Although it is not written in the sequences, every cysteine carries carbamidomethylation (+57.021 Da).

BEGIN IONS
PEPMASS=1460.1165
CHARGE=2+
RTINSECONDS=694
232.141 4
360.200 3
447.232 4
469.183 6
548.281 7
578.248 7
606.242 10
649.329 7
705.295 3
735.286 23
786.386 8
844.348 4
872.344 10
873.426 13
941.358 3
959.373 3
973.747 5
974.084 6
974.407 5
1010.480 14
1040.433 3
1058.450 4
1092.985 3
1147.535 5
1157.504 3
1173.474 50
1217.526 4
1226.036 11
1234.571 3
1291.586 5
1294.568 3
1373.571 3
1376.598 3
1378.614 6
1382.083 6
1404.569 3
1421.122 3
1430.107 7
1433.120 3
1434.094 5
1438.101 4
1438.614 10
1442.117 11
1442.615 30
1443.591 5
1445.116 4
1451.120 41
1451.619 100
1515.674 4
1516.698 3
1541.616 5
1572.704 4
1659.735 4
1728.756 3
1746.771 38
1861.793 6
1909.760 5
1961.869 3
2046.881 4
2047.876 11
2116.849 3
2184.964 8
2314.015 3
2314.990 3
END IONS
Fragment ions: y2 = 232.141 | y3 = 360.200 | y4 = 447.232 | y5 = 548.281 | y6 = 649.329 | y7 = 786.386 | y8 = 873.426 | y9 = 1010.480 | y10 = 1147.535 | y11 = 1234.571 | y12 = 1291.586 | y13 = 1378.614 | y14 = 1515.674 | y15 = 1572.704 | y16 = 1659.735 | y17 = 1746.771 | y18 = 1861.793 | y20 = 2047.876 | y21 = 2184.964 | y21++ = 1092.985 | y22 = 2314.015 | y22++ = 1157.504 | y23++ = 1226.036 | y24++ = 1294.568 | b4 = 469.183 | b5 = 606.242 | b6 = 735.286 | b7 = 872.344 | b8 = 959.373 | b9 = 1058.450 | b10 = 1173.474 | b13 = 1404.569 | b14 = 1541.616 | b18 = 1909.760 | y17-H2O = 1728.756 | b8-H2O = 941.358 | b9-H2O = 1040.433 | b20-NH3 = 2116.849 | a5 = 578.248 | a7 = 844.348 | prec-H2O++ = 1451.120 | prec-NH3++ = 1451.619
Top candidate: [-17.0265]-QGYHHEHSVDSSGHSGSHHSHTTSQGR
Match probability: 99%
Formula: C118H167N45O44
Calculated monoisotopic mass: 2918.2214 Da
Bonds covered: 23 of 26
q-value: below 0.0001

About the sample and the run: Taxon: Homo sapiens. Sample conditions: material: reconstructed human epidermis. Proteolytic enzyme: trypsin. MS used: Q Exactive HF.